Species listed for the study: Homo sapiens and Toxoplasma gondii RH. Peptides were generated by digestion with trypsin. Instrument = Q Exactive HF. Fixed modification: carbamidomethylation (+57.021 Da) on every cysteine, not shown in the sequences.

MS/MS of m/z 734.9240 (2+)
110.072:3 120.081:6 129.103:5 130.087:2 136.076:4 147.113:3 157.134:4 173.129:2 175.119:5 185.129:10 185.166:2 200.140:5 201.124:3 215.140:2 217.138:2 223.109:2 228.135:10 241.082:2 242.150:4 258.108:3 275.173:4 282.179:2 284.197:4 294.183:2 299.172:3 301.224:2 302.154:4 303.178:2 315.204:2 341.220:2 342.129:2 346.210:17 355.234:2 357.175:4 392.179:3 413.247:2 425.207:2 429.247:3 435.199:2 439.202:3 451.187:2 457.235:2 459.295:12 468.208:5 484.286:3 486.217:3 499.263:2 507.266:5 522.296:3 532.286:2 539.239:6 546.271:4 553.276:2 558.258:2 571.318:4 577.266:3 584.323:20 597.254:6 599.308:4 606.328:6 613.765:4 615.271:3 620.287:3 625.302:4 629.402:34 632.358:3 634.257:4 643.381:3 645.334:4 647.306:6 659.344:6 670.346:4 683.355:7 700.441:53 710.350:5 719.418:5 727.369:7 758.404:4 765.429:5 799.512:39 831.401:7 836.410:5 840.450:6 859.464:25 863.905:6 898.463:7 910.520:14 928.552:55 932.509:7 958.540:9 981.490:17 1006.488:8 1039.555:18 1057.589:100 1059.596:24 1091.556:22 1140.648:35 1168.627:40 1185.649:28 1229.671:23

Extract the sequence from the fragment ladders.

Precursor (2+) at m/z 734.9240: neutral mass 1467.833 Da.

From a start of water plus a proton (19.018), the y ions read from the C-terminal end:
y1 147.113: +128.095 = K
y ion 275.173: +128.060 = a gap that may be Q, or A + G (this step gives no order)
y ion 346.210: +71.037 = A
y ion 459.295: +113.085 = L/I
y ion 629.402: +170.107 = a gap that may be A + V, or G + L/I (this step gives no order)
y ion 700.441: +71.039 = A
y ion 799.512: +99.071 = V
y ion 928.552: +129.040 = E
y ion 1057.589: +129.037 = E
y ion 1185.649: +128.060 = Q
Delta mass, final y ion to intact peptide (MH+): 283.19 = residues left unassigned

Reading the b ions from the N-terminus, with a proton (1.007) as the start:
b2 185.129: +184.122 = a gap that may be A + L/I (this step gives no order)
b3 284.197: +99.068 = V
b ion 670.346: +386.149 = residues left unassigned
b ion 840.450: +170.104 = a gap that may be A + V, or G + L/I (this step gives no order)

What the steps support is <184.122>VQEEVA<170.107>LA<128.060>K; they leave the rest open. I and L are not distinguished.

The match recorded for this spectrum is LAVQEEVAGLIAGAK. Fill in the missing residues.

Gap 184.122 -> LA (184.121)
Gap 170.107 -> GL (170.106)
Gap 128.060 -> GA (128.059)
Total: 1467.830 Da calculated, 1467.833 Da from the precursor.

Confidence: 0.99
Annotation: 129.10 (y(1)-H2O+); 130.09 (y(1)-NH3+); 147.11 (y(1)+); 157.13 (a(2)+); 185.13 (b(2)+); 200.14 (y(2)-H2O+); 201.12 (y(2)-NH3+); 228.14 (int. VQ); 242.15 (int. AGL); 258.11 (int. QE); 275.17 (y(3)+); 284.20 (b(3)+); 299.17 (int. AVQ); 315.20 (y(7)++); 341.22 (int. VAGL); 346.21 (y(4)+); 355.23 (int. AGLI); 459.30 (y(5)+); 584.32 (y(12)-H2O++); 629.40 (y(7)+); 670.35 (b(6)+); 700.44 (y(8)+); 799.51 (y(9)+); 840.45 (b(8)+); 928.55 (y(10)+); 1057.59 (y(11)+); 1168.63 (y(12)-NH3+); 1185.65 (y(12)+)